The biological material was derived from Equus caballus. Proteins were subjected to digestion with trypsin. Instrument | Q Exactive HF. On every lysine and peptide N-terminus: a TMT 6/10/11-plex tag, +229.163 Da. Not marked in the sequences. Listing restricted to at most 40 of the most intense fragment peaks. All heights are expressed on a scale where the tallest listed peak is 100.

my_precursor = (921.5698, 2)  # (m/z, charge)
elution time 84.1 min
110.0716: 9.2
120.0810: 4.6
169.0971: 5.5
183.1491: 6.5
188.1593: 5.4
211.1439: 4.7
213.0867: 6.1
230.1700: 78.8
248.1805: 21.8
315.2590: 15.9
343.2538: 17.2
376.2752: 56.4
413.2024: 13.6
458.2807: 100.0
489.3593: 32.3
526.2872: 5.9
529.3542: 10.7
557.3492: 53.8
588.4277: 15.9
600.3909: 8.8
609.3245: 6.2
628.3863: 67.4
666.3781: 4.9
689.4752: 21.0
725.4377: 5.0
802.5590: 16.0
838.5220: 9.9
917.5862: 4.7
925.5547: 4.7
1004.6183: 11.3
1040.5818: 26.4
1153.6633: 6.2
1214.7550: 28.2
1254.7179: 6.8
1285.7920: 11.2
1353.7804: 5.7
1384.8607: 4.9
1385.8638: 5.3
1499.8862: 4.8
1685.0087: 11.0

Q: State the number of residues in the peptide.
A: 13 amino acid residues.

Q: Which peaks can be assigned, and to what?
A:
y1 376.2752
y2 489.3593
y3 588.4277
y4 689.4752
y5 802.5590
y6 917.5862
y7 1004.6183
y9 1214.7550
y10 1285.7920
y11 1384.8607
y12 1499.8862
b1 343.2538
b2 458.2807
b3 557.3492
b4 628.3863
b5 725.4377
b6 838.5220
b7 925.5547
b8 1040.5818
b9 1153.6633
b10 1254.7179
b11 1353.7804
a1 315.2590
a3 529.3542
a4 600.3909
int AP 169.0971
int PI-28 183.1491
int PI 211.1439
int PISD 413.2024
int PISDI 526.2872
tag ion 230.1700
y11 isotope 1385.8638

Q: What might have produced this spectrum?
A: LDVAPISDITVIK
Conf.: 99%

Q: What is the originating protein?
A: Electron transfer flavoprotein subunit alpha (ETFA, A0A5F5PT04), residues 152 to 164 (not unique: other genes encoding it, 1).

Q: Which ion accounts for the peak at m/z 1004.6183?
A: m/z 1004.6183 = y7; the last 7 residues (SDITVIK), charge 1+.

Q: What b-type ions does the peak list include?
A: b1, b2, b3, b4, b5, b6, b7, b8, b9, b10 and b11.

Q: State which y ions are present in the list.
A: y1, y2, y3, y4, y5, y6, y7, y9, y10, y11 and y12.